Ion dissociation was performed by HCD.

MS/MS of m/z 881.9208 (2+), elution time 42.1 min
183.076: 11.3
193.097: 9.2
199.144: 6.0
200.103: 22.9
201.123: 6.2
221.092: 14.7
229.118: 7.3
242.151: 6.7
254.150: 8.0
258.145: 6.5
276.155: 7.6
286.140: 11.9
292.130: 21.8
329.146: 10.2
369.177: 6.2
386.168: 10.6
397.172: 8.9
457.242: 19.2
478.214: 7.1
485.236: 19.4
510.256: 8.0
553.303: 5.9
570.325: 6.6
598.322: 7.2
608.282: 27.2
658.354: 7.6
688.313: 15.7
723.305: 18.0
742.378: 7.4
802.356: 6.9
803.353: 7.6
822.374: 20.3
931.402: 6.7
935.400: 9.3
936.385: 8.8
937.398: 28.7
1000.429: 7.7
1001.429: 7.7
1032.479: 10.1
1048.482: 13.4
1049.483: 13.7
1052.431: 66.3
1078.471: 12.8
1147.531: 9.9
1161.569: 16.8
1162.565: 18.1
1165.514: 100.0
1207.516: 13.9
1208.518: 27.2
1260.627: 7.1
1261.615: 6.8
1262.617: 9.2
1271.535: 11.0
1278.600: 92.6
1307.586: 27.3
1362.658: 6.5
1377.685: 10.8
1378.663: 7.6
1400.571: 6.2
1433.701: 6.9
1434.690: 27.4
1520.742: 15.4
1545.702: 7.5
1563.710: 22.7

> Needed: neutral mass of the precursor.
Taking the proton mass 1.00728 off the m/z and then multiplying by 2 gives 1761.827 Da.

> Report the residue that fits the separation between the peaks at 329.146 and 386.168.
The residue mass of glycine (G) is 57.021, which matches the gap of 57.022.

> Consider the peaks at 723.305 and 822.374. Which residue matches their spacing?
A gap of 99.069 fits valine (V), residue mass 99.068.

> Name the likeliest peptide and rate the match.
  AQEGVILDDVDSSVC[Carbamidomethyl]R (confidence 0.99)

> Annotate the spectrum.
1165.51: y10, 1278.60: y11, 1052.43: y9, 937.40: y8, 1434.69: y13, 608.28: y5, 200.10: b2, 822.37: y7, 485.24: b5, 457.24: a5, 723.31: y6, 286.14: internal EGV, 183.08: b2-NH3, 386.17: b4, 329.15: b3, 229.12: internal LD, 598.32: b6, 570.33: a6, 201.12: internal LD-CO

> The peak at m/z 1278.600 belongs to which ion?
m/z 1278.600 = y11; the last 11 residues (ILDDVDSSVCR), charge 1+.

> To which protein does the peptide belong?
N-terminal Xaa-Pro-Lys N-methyltransferase 1 (NTMT1, Q9BV86), residues 170 to 185.

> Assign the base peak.
m/z 1165.514 represents y10, namely the last 10 residues (LDDVDSSVCR), charge 1+.